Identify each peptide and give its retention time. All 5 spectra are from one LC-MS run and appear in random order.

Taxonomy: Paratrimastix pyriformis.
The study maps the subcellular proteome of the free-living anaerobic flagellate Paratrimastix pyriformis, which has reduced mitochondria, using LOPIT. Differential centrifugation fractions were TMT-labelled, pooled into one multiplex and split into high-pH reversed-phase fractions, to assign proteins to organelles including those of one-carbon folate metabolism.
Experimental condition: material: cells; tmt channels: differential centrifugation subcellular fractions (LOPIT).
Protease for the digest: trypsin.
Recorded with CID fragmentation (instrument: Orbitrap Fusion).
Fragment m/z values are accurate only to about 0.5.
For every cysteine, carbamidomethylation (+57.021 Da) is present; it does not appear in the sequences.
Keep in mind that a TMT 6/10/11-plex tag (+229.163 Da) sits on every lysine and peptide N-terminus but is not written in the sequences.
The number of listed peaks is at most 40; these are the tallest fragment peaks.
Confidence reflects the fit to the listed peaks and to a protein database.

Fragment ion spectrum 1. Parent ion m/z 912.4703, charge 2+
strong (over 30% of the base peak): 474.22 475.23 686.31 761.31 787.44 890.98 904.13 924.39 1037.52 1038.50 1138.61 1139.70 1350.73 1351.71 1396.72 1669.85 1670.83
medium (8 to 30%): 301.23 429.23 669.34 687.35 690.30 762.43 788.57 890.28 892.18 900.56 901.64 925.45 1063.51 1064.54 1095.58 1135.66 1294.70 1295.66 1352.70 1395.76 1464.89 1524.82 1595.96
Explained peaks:
301.23	b1+
429.23	b2+
474.22	y3+
669.34	y5-NH3+
686.31	y5+
690.30	b4+
761.31	b5+
762.43	b5+ iso1
787.44	y6+
788.57	y6+ iso1
900.56	y7+
924.39	b6+
1037.52	b7+
1038.50	b7+ iso1
1063.51	y8+
1138.61	b8+
1294.70	y10+
1350.73	b10+
1395.76	y11+
Top hit: AQTCAYLTPDLWR - high
RT (min): 113.3

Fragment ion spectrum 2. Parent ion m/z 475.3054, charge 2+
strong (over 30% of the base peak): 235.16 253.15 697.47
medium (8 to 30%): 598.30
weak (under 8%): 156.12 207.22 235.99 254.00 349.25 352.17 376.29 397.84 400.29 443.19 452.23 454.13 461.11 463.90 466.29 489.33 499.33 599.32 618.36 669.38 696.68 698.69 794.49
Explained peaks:
156.12	y1+
235.16	y2-H2O+
253.15	y2+
352.17	y3+
466.29	p-H2O++
499.33	b3+
598.30	b4+
599.32	b4+ iso1
697.47	b5+
794.49	b6+
Top hit: AVVVVPH - high
RT (min): 73.2

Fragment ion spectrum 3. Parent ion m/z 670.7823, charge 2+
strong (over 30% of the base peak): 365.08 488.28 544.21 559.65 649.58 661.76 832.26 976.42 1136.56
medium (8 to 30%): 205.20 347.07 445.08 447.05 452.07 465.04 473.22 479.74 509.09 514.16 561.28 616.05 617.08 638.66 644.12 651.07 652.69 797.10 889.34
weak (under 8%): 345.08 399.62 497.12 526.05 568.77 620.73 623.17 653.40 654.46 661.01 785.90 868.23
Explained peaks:
205.20	y1+
345.08	b1+
347.07	y2-H2O+
365.08	y2+
445.08	a2+
452.07	y3+
473.22	b2+
509.09	y4+
544.21	b3+
651.07	y5-H2O+
654.46	b4-H2O+
661.76	p-H2O++
797.10	y6+
832.26	b5+
868.23	y7+
889.34	b6+
976.42	b7+
1136.56	b8+
Top hit: DQAQCGSCW - high
RT (min): 69.2

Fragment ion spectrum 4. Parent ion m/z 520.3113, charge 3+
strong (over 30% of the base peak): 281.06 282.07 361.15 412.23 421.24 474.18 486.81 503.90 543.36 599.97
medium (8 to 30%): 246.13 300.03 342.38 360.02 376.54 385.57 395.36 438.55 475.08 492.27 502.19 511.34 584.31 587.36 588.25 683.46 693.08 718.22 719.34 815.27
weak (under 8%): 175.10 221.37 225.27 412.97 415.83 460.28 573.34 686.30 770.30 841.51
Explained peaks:
175.10	y1+
246.13	y2+
342.38	b5++
360.02	y6++
361.15	y3+
385.57	b6++
395.36	y7++
412.23	b7-H2O++
421.24	b7++
438.55	y8++
474.18	y4+
475.08	y4+ iso1
486.81	b8++
543.36	b9++
573.34	y11++
584.31	b4+
587.36	y5+
588.25	y5+ iso1
599.97	b10++
683.46	b5+
693.08	b12++
718.22	y6+
719.34	y6+ iso1
770.30	b6+
841.51	b7+
Top hit: ALVAVSAMLLDAR - high
RT (min): 146.4

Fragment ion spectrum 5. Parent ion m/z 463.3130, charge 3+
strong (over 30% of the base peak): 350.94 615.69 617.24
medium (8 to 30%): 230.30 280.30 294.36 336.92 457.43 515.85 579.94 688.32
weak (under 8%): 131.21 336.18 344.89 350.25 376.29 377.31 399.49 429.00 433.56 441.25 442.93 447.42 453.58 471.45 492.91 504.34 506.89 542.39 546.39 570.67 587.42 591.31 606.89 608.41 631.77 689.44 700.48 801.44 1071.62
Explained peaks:
294.36	b1++
344.89	y5++
350.94	b2++
376.29	y1+
399.49	b3++
442.93	b4++
447.42	y2+
457.43	p-H2O+++
471.45	b5++
504.34	y3+
506.89	b6++
587.42	b1+
591.31	y4+
688.32	y5+
689.44	y5+ iso1
700.48	b2+
801.44	y6+
Top hit: KLPSGAK - high
RT (min): 51.2